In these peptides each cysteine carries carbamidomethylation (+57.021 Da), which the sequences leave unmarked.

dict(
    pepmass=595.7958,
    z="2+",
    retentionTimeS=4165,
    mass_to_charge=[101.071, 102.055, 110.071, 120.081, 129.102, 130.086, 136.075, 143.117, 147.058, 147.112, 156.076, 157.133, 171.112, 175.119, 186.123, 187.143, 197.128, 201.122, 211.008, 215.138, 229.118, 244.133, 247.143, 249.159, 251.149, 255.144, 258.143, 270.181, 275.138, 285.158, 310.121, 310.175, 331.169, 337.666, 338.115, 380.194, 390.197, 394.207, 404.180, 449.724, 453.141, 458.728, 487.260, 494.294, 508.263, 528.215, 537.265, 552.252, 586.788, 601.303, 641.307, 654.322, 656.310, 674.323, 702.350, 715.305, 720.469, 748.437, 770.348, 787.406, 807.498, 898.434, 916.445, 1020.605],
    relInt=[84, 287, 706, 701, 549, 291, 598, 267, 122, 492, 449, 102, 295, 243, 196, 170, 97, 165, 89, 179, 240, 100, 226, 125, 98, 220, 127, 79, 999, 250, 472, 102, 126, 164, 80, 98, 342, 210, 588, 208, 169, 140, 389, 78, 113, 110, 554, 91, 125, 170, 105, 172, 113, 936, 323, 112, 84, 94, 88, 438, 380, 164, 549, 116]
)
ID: (fo)-FVEIHFNEK
Conf.: 85%
PTMs: formylation on the N-terminus; Elemental formula: C56H79N13O16; Calculated monoisotopic mass: 1189.5768 Da; Bonds covered: 7 of 8; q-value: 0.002; Protein: Unconventional myosin-VI (MYO6, Q9UM54); Residues: 209-217; Taxon: Homo sapiens; Stretches of unproven order: N7-E8
Peak labels: 275.138 b2; 674.323 y5; 110.071 immonium H; 120.081 immonium F; 404.180 b3; 537.265 y4; 129.102 y1-H2O; 916.445 y7; 147.112 y1; 787.406 y6; 390.197 y3; 130.086 y1-NH3; 102.055 immonium E; 229.118 internal VE; 247.143 a2; 394.207 y6++; 449.724 y7-H2O++; 654.322 b5; 201.122 internal VE-CO; 898.434 y7-H2O; 337.666 y5++; 458.728 y7++; 258.143 y2-H2O; 586.788 prec-H2O++; 508.263 y8++; 656.310 y5-H2O; 528.215 internal HFNE; 380.194 internal EIH; 251.149 internal IH

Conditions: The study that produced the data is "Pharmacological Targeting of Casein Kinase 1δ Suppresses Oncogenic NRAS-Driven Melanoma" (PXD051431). The sample analysed here came from Homo sapiens. Experimental condition: material: cells; treatment: bait: FLAG-S-USP46; extract: tandem affinity purification (anti-FLAG then S-protein). The enzyme used for digestion was trypsin. Fragmentation: HCD; instrument: Q Exactive.